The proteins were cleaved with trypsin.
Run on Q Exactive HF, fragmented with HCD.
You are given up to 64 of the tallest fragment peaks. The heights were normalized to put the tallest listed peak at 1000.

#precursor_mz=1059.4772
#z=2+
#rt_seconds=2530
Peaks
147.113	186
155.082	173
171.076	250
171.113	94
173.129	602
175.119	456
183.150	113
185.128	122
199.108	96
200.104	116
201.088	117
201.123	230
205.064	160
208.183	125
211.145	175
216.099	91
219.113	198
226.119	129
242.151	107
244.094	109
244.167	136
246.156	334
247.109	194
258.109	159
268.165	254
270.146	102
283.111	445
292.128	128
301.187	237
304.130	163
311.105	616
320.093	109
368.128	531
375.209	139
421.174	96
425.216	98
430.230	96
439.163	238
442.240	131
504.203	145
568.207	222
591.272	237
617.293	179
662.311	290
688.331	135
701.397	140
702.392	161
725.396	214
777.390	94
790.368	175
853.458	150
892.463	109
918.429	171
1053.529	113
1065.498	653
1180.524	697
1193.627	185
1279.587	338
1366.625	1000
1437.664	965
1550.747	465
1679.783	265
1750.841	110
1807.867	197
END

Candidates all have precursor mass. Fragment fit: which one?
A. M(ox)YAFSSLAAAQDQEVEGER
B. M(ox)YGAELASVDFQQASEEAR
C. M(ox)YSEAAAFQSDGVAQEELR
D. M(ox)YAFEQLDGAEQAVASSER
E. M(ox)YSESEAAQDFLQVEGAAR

Answer: B

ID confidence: 99%
Fragment ions: 175.119: y1; 246.156: y2; 591.272: y5; 662.311: y6; 790.368: y7; 918.429: y8; 1065.498: y9; 1180.524: y10; 1279.587: y11; 1366.625: y12; 1437.664: y13; 1550.747: y14; 1679.783: y15; 1750.841: y16; 311.105: b2; 368.128: b3; 439.163: b4; 568.207: b5; 247.109: b2-64; 304.130: b3-64; 617.293: b6-64; 688.331: b7-64; 283.111: a2; 185.128: internal LA; 200.104: internal QA; 201.088: internal AE; 258.109: internal GAE; 292.128: internal YGA; 421.174: internal YGAE